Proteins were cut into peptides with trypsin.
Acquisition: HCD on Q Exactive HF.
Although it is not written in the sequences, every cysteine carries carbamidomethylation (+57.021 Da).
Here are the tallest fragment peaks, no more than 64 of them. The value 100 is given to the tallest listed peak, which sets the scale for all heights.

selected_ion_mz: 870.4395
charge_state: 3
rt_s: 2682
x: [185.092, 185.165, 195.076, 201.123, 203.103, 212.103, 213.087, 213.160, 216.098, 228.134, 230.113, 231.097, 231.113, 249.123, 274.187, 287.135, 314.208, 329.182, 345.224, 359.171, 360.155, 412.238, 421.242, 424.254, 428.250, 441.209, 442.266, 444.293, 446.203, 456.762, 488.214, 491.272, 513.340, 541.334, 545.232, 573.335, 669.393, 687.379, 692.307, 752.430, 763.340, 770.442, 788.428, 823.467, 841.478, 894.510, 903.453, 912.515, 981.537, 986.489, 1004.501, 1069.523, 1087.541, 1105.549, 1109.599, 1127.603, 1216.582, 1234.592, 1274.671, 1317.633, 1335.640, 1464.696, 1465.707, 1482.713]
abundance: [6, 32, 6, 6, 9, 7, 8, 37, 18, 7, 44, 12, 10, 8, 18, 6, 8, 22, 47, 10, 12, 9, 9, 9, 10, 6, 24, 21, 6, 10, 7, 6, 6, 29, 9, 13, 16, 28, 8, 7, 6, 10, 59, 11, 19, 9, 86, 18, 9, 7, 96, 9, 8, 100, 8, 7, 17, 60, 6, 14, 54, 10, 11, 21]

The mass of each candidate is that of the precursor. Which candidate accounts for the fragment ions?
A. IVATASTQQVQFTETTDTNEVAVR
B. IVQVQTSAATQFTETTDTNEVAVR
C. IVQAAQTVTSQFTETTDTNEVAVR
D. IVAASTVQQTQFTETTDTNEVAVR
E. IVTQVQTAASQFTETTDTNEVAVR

Answer: E (IVTQVQTAASQFTETTDTNEVAVR). Matches (b and y ions) = 15 for A, 16 for B, 16 for C, 17 for D and 22 for E.

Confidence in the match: 0.99
Fragment annotation: 274.187 [y2 +VR]; 345.224 [y3 +A]; 444.293 [y4 +V]; 573.335 [y5 +E]; 687.379 [y6 +N]; 788.428 [y7 +T]; 903.453 [y8 +D]; 1004.501 [y9 +T]; 1105.549 [y10 +T]; 1234.592 [y11 +E]; 1335.640 [y12 +T]; 1482.713 [y13 +F]; 213.160 [b2 +IV]; 314.208 [b3 +T]; 442.266 [b4 +Q]; 541.334 [b5 +V]; 669.393 [b6 +Q]; 770.442 [b7 +T]; 841.478 [b8 +A]; 912.515 [b9 +A]; 1127.603 [b11 +SQ]; 1274.671 [b12 +F]; 986.489 [y9-H2O]; 1087.541 [y10-H2O]; 1216.582 [y11-H2O]; 1317.633 [y12-H2O]; 1464.696 [y13-H2O]; 424.254 [b4-H2O]; 752.430 [b7-H2O]; 823.467 [b8-H2O]; 894.510 [b9-H2O]; 981.537 [b10-H2O]; 1109.599 [b11-H2O]; 185.165 [a2]; 513.340 [a5]; 185.092 [int TT-H2O]; 201.123 [int VT]; 203.103 [int TT]; 212.103 [int TQ-H2O]; 213.087 [int TE-H2O]; 216.098 [int SQ]; 228.134 [int QV]; 230.113 [int TQ]; 231.097 [int TE]; 231.113 [int FT-H2O]; 249.123 [int FT]; 287.135 [int ASQ]; 329.182 [int VTQ]; 428.250 [int VTQV]; 1465.707 [y13-H2O isotope]